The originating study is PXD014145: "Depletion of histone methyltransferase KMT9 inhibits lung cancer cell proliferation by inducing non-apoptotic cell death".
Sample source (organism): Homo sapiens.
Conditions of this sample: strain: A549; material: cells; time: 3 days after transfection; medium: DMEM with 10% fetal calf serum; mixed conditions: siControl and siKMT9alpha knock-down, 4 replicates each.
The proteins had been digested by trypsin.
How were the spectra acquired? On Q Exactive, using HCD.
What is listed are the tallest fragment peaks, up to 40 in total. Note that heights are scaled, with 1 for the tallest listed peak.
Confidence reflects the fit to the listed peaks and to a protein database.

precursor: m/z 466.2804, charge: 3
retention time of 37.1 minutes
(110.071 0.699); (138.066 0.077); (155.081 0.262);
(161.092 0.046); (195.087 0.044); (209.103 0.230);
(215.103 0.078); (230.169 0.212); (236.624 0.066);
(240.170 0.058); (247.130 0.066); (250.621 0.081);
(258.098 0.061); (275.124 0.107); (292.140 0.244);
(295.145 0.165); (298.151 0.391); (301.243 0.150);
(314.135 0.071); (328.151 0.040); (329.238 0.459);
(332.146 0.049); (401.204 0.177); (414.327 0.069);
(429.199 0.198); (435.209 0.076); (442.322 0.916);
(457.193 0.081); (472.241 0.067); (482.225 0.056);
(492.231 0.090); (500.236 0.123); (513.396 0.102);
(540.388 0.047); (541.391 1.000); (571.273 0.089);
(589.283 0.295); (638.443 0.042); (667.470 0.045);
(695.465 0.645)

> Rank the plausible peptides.
  [TMT6plex]-VLVPGIPGHHAA - 99%

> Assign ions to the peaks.
b3 = 541.39 | b2 = 442.32 | Imm-H = 110.07 | b5 = 695.47 | b1 = 329.24 | y3 = 298.15 | y6 = 589.28 | int PG = 155.08 | int PGH = 292.14 | int HA = 209.10 | cleaved tag = 230.17 | int PGHH = 429.20 | y6++ = 295.15 | a1 = 301.24 | int PGHHA = 500.24 | int HH = 275.12 | a3 = 513.40 | y5 = 492.23 | y4 = 435.21 | a2 = 414.33 | int HH-CO = 247.13 | int GHH = 332.15 | y2 = 161.09 | a5 = 667.47 | int GH = 195.09 | b4 = 638.44

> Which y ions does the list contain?
y2, y3, y4, y5 and y6.

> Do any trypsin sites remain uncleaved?
None were missed.